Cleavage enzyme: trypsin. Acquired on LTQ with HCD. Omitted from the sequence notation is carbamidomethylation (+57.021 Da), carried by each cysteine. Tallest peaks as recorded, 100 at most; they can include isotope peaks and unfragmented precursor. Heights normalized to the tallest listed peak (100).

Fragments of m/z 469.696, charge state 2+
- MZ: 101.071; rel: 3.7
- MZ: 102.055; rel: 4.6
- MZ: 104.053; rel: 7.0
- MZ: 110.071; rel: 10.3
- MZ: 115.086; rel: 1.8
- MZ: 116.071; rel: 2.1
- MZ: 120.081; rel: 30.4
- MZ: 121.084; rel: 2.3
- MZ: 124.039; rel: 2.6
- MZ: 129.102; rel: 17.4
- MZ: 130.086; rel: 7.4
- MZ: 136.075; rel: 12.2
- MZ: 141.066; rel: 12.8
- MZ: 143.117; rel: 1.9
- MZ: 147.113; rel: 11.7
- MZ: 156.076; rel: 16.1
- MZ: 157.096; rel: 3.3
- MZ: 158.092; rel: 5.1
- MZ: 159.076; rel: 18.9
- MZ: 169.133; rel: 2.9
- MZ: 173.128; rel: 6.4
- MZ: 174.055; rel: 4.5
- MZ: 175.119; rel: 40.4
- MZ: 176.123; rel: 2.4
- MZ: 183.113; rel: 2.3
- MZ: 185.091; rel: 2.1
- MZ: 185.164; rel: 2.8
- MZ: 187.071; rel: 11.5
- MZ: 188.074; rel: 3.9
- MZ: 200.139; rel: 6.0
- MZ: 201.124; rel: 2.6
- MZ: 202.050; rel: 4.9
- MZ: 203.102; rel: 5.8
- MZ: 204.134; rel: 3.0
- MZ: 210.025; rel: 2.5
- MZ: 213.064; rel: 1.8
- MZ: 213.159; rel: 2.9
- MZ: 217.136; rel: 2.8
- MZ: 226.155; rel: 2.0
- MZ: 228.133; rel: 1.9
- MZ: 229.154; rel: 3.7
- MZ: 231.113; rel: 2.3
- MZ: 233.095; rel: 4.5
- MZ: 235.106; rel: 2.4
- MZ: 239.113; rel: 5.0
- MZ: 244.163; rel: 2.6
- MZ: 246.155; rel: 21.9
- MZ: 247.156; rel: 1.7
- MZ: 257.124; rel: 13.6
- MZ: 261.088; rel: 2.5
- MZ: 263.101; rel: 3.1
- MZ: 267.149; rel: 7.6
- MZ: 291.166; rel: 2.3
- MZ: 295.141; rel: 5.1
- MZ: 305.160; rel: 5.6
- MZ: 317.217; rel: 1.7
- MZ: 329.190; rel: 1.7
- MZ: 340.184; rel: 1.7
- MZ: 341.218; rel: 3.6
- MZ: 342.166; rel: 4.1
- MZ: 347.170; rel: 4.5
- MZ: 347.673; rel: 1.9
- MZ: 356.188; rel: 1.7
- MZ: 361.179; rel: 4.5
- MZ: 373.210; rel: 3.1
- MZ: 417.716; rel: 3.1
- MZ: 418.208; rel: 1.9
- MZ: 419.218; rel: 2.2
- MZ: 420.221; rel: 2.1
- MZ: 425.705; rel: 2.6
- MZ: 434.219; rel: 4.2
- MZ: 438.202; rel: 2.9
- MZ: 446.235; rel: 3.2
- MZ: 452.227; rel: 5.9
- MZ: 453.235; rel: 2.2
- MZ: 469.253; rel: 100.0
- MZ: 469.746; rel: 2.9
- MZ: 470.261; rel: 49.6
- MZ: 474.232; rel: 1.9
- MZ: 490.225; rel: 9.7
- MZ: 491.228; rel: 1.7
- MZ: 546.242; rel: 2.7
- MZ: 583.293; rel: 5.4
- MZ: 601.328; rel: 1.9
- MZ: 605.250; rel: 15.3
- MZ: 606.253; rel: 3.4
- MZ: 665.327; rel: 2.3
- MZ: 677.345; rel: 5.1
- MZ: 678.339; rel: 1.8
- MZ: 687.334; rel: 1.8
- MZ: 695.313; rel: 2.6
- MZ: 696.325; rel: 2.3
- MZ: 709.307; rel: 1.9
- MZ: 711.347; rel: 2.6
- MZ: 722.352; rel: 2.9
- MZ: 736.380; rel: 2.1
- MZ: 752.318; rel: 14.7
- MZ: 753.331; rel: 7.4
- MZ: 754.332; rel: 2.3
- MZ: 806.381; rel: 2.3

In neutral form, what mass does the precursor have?
With 1.00728 as the proton mass, (m/z − 1.00728) × 2 = 937.377 Da.

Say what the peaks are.
175.119 [y1]; 246.155 [y2]; 361.179 [y3]; 490.225 [y4]; 605.250 [y5]; 752.318 [y6]; 187.071 [b2]; 158.092 [y1-17]; 159.076 [a2]; 102.055 [E immonium]; 120.081 [F immonium]; 121.084 [F immonium M+1]; 176.123 [y1 M+1]; 188.074 [b2 M+1]; 491.228 [y4 M+1]; 606.253 [y5 M+1]

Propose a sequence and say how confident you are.
GEFDEDAR
Estimated confidence: 99%

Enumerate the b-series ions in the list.
b2.

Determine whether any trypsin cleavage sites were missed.
None present.

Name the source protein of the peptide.
Vacuolar protein sorting-associated protein 29 (VPS29, Q9STT2), residues 62 to 69.